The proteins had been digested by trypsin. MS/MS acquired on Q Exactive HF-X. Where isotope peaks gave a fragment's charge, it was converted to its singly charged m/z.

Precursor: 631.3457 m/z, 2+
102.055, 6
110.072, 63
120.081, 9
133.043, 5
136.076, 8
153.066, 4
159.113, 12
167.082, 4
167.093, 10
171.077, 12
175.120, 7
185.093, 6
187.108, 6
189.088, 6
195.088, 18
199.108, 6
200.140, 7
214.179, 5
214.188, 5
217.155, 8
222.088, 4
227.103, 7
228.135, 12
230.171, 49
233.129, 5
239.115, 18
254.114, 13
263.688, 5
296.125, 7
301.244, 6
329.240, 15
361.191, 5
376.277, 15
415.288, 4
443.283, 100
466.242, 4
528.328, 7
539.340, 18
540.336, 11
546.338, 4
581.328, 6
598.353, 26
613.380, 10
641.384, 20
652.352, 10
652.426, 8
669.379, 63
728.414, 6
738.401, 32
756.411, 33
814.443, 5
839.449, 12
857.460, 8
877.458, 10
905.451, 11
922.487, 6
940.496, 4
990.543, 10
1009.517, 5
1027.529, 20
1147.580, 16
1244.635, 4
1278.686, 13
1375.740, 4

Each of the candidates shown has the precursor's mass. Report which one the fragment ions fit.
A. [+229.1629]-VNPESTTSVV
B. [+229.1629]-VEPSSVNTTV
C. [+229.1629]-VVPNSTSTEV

A fits best. b and y ions matched in the spectrum: 7 for A, 1 for B and 1 for C.

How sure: 0.99
Peaks accounted for:
b2: 443.283
b4: 669.379
whole tag: 230.171
b5: 756.411
b5-H2O: 738.401
b8-H2O: 1027.529
a4: 641.384
b1: 329.240
b6-H2O: 839.449
b3: 540.336
b4-NH3: 652.352
b6: 857.460
y2: 217.155
a1: 301.244
immonium E: 102.055
a5: 728.414
b7-H2O: 940.496
a2: 415.288